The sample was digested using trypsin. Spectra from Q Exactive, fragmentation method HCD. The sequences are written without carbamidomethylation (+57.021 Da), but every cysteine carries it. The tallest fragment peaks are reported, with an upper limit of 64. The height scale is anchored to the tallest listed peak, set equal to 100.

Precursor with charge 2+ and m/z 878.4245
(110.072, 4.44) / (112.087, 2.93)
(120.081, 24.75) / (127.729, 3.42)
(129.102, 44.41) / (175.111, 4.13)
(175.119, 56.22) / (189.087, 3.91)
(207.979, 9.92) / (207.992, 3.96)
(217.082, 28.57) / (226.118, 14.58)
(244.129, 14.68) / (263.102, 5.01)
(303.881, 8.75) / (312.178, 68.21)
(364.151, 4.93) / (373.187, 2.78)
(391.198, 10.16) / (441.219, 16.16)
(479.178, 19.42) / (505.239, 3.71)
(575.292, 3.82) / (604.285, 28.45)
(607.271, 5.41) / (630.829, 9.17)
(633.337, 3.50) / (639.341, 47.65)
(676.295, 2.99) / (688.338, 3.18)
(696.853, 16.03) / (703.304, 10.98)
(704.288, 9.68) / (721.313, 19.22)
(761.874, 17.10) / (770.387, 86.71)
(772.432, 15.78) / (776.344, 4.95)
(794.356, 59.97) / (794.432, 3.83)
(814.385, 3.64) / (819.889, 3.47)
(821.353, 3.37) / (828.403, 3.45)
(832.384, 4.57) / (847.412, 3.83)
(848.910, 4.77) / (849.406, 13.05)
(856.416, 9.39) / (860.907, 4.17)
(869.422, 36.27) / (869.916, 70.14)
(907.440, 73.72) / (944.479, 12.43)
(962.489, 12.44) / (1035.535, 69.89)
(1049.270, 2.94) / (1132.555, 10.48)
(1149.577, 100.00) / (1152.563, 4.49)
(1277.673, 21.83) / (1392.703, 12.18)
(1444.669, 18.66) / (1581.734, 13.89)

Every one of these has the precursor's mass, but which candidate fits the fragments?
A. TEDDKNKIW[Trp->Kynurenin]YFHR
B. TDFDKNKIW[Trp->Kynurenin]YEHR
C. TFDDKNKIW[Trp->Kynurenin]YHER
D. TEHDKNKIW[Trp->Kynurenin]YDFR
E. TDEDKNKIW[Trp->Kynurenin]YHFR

Candidate B.

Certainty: 0.90
Matched peaks: 110.07 -> immonium H, 112.09 -> immonium R-NH3, 120.08 -> immonium F, 175.12 -> y1, 189.09 -> a2, 217.08 -> b2, 244.13 -> internal DK, 263.10 -> internal DF, 312.18 -> y2, 364.15 -> b3, 391.20 -> internal FDK, 441.22 -> y3, 479.18 -> b4, 505.24 -> internal FDKN, 575.29 -> y8++, 604.29 -> y4, 607.27 -> b5, 630.83 -> y9-NH3++, 639.34 -> y9++, 688.34 -> y10-NH3++, 696.85 -> y10++, 703.30 -> b6-H2O, 704.29 -> b6-NH3, 721.31 -> b6, 761.87 -> y11-NH3++, 770.39 -> y11++, 776.34 -> y5-H2O, 794.36 -> y5, 832.38 -> b7-NH3, 849.41 -> b7, 869.42 -> precursor-H2O++, 869.92 -> precursor-NH3++, 907.44 -> y6, 944.48 -> b8-H2O, 962.49 -> b8, 1035.54 -> y7, 1132.56 -> y8-NH3, 1149.58 -> y8, 1152.56 -> b9, 1277.67 -> y9, 1392.70 -> y10, 1444.67 -> b11, 1581.73 -> b12